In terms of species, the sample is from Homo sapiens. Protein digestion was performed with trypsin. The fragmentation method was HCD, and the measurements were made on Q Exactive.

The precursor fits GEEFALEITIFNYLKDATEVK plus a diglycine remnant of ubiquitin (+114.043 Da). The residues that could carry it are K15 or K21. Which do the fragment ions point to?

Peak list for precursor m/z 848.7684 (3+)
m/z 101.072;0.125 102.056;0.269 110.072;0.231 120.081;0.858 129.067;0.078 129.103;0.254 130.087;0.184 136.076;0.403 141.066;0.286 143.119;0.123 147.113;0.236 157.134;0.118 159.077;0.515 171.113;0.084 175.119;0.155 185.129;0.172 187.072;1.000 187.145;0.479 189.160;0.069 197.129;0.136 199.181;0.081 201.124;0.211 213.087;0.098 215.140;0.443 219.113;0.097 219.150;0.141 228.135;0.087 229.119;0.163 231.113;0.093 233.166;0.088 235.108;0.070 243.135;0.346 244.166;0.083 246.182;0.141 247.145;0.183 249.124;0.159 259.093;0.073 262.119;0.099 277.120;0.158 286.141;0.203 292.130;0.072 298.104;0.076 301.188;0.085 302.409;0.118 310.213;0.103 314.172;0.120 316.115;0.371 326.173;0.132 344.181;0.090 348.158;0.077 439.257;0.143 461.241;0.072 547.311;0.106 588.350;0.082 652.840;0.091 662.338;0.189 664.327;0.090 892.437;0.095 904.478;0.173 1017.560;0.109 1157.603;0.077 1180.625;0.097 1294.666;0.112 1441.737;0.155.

The modification is assigned to K15: GEEFALEITIFNYLK[+114.0429]DATEVK. Ion evidence (y1 at 147.113, y2 at 246.182 and y6 at 662.338) fits K15, not K21.

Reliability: almost certain, 99%
What each peak is:
| m/z | ion |
|---|---|
| 102.056 | imm(E) |
| 120.081 | imm(F) |
| 129.103 | y1-18 |
| 130.087 | y1-17 |
| 136.076 | imm(Y) |
| 147.113 | y1 |
| 157.134 | int(AL-28) |
| 159.077 | a2 |
| 185.129 | int(AL) |
| 187.072 | b2 |
| 187.145 | int(IT-28) |
| 197.129 | int(IT-18) |
| 201.124 | int(EV-28) |
| 215.140 | int(IT) |
| 219.113 | int(FA) |
| 229.119 | int(EV) |
| 243.135 | int(LE) |
| 246.182 | y2 |
| 249.124 | int(EF-28) |
| 259.093 | int(EE) |
| 262.119 | int(FN) |
| 277.120 | int(EF) |
| 298.104 | b3-18 |
| 314.172 | int(ALE) |
| 316.115 | b3 |
| 326.173 | int(EIT-18) |
| 344.181 | int(EIT) |
| 348.158 | int(EFA) |
| 461.241 | int(EFAL) |
| 547.311 | y5 |
| 662.338 | y6 |
| 904.478 | y7 |
| 1017.560 | y8 |
| 1180.625 | y9 |
| 1294.666 | y10 |
| 1441.737 | y11 |